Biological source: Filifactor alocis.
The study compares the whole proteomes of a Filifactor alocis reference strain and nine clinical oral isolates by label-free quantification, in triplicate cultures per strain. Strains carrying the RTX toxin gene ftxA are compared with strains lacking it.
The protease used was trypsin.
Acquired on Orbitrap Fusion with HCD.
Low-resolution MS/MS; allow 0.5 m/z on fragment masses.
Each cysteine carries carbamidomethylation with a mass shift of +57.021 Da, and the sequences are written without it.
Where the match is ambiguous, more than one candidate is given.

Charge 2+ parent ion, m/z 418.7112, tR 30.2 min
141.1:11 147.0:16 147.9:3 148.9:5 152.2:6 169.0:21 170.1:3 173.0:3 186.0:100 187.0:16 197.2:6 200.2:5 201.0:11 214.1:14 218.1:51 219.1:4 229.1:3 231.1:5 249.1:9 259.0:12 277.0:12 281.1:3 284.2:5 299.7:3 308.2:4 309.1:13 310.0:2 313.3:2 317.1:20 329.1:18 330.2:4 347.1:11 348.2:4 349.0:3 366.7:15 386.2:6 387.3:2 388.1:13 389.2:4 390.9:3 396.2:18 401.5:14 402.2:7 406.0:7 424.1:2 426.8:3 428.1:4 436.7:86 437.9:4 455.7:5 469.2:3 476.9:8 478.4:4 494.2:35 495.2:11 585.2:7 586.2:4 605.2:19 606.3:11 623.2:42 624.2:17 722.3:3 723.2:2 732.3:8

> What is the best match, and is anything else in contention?
NVEFEAK (0.99)

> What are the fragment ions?
a2 (186.0) | y2 (218.1) | y5 (623.2) | y4 (494.2) | y5-H2O (605.2) | y3-H2O (329.1) | y5 M+1 (624.2) | y1 (147.0) | b2 (214.1) | y3 (347.1) | y2-NH3 (201.0) | y4 M+1 (495.2) | y6 (722.3)

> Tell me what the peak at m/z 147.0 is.
The signal at m/z 147.0 corresponds to y1, namely the last residue (K), charge 1+.

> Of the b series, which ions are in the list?
b2.

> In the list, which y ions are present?
y1, y2, y3, y4, y5 and y6.